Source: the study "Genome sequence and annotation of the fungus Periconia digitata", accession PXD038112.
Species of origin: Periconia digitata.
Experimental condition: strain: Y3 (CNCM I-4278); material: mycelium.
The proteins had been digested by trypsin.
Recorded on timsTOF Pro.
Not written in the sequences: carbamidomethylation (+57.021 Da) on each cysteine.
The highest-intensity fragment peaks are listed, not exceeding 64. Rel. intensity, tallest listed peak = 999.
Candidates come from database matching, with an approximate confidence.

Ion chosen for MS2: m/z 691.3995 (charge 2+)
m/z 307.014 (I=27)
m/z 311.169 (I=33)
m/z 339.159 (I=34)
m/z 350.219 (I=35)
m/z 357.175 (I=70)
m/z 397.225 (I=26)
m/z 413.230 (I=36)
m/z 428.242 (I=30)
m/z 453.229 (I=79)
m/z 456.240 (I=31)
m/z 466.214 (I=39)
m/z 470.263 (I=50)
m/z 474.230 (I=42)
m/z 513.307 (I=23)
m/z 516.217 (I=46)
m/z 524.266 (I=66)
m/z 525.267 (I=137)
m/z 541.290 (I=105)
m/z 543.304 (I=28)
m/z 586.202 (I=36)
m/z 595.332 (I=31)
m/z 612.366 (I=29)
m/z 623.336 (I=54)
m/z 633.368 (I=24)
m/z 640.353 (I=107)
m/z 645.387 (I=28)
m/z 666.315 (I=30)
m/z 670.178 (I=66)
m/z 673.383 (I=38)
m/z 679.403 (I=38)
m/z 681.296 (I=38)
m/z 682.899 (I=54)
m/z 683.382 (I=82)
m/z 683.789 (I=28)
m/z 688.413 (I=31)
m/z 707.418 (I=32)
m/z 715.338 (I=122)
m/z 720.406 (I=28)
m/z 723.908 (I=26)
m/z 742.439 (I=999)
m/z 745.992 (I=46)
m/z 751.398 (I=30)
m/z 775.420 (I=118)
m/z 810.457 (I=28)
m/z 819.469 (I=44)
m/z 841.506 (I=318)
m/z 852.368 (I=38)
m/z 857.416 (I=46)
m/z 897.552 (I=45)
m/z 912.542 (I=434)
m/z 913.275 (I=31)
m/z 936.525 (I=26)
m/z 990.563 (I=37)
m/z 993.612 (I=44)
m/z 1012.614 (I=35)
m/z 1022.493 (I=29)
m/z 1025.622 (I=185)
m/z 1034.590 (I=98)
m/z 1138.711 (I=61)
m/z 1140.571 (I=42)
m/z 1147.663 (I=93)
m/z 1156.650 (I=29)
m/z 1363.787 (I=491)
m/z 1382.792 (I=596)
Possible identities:
* QDLLAVPVIQGTK [very high, 99%]
Mods: none | Formula: C62H108N16O19 | Calculated mass: 1380.7977 Da | Error: -9.6 ppm | Share of listed intensity explained: 45% | Cleavages seen: 6 of 12 | Protein: proline--tRNA ligase (PDIGIT_LOCUS1736, A0A9W4XHH2) | Protein positions: 230-242 | Precursor neutral mass: 1380.784 Da | Peptide ends: one end was not made by the enzyme
Fragment assignments:
b3-H2O 339.159
b3 357.175
b4-NH3 453.229
b4 470.263
b5-NH3 524.266
b5 541.290
a6 612.366
b6-NH3 623.336
b6 640.353
y6 645.387
y7 742.439
y8 841.506
y9 912.542
y10 1025.622
y11 1138.711